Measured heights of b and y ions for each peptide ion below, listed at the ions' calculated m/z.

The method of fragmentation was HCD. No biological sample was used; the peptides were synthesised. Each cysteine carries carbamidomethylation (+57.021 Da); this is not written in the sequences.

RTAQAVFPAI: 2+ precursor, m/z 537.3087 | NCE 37
132.102 [20%] "y1";
203.139 [11%] "y2";
264.648 [8%] "b5 2+";
300.192 [60%] "y3";
447.260 [8%] "y4";
457.252 [11%] "b4";
528.289 [44%] "b5";
627.357 [79%] "b6";
774.426 [100%] "b7";
942.516 [14%] "b9"

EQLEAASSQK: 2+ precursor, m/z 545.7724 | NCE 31
147.113 [26%] "y1";
258.108 [41%] "b2";
275.171 [6%] "y2";
362.203 [19%] "y3";
449.235 [32%] "y4";
520.273 [47%] "y5";
591.310 [100%] "y6";
720.352 [90%] "y7";
816.373 [7%] "b8";
833.436 [85%] "y8"

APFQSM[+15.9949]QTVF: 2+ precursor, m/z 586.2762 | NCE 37
166.086 [100%] "y1";
169.097 [18%] "b2";
265.155 [8%] "y2";
316.166 [15%] "b3";
444.224 [21%] "b4";
531.256 [10%] "b5";
678.292 [23%] "b6";
806.350 [13%] "b7";
907.398 [4%] "b8"

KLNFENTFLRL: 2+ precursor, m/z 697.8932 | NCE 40
132.102 [1%] "y1";
242.186 [14%] "b2";
288.203 [20%] "y2";
356.229 [7%] "b3";
401.287 [11%] "y3";
503.298 [2%] "b4";
548.355 [15%] "y4";
577.304 [1%] "y9 2+";
632.340 [6%] "b5";
632.346 [6%] "b10 2+";
649.403 [17%] "y5";
763.446 [52%] "y6";
847.431 [3%] "b7";
892.489 [50%] "y7";
1039.557 [42%] "y8";
1107.583 [2%] "b9";
1153.600 [100%] "y9";
1266.684 [43%] "y10"

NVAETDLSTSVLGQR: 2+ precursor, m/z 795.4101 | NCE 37
175.119 [25%] "y1";
214.119 [100%] "b2";
285.156 [44%] "b3";
303.178 [4%] "y2";
360.199 [29%] "y3";
414.198 [7%] "b4";
473.283 [25%] "y4";
515.246 [2%] "b5";
572.352 [12%] "y5";
630.273 [4%] "b6";
659.383 [29%] "y6";
760.431 [41%] "y7";
847.463 [92%] "y8";
960.547 [73%] "y9";
1075.574 [46%] "y10";
1176.622 [63%] "y11";
1287.643 [10%] "b13";
1305.664 [41%] "y12";
1376.702 [66%] "y13"

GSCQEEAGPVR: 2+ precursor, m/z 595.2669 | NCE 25
145.061 [6%] "b2";
175.119 [21%] "y1";
274.187 [1%] "y2";
305.091 [15%] "b3";
371.240 [23%] "y3";
428.262 [74%] "y4";
433.150 [14%] "b4";
443.225 [5%] "y8 2+";
499.299 [58%] "y5";
523.240 [100%] "y9 2+";
562.193 [17%] "b5";
566.756 [9%] "y10 2+";
628.341 [65%] "y6";
691.235 [11%] "b6";
757.384 [69%] "y7";
762.272 [18%] "b7";
819.294 [6%] "b8";
885.442 [50%] "y8";
1015.415 [6%] "b10";
1045.473 [5%] "y9"

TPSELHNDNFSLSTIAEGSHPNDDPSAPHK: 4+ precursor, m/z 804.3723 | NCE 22
147.113 [3%] "y1";
199.108 [5%] "b2";
381.224 [8%] "y3";
504.723 [9%] "b9 2+";
557.929 [2%] "y16 3+";
578.257 [18%] "b10 2+";
607.781 [6%] "y11 2+";
621.773 [28%] "b11 2+";
636.346 [24%] "y6";
678.315 [17%] "b12 2+";
679.808 [17%] "y13 2+";
713.331 [15%] "b20 3+";
721.831 [13%] "b13 2+";
744.329 [25%] "y14 2+";
751.373 [6%] "y7";
772.355 [11%] "b14 2+";
779.368 [5%] "b7";
779.848 [100%] "y15 2+";
828.897 [5%] "b15 2+";
836.390 [47%] "y16 2+";
864.415 [6%] "b16 2+";
886.914 [45%] "y17 2+";
928.937 [4%] "b17 2+";
930.430 [71%] "y18 2+";
986.972 [17%] "y19 2+";
1008.438 [7%] "b9";
1030.488 [24%] "y20 2+";
1077.496 [11%] "y10";
1242.539 [5%] "b11";
1355.623 [5%] "b12"

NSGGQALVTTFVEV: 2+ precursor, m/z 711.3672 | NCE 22
118.086 [29%] "y1";
247.129 [100%] "y2";
628.305 [50%] "b7";
695.361 [77%] "y6";
727.373 [63%] "b8";
794.429 [31%] "y7";
929.469 [28%] "b10";
1076.537 [48%] "b11";
1175.605 [63%] "b12"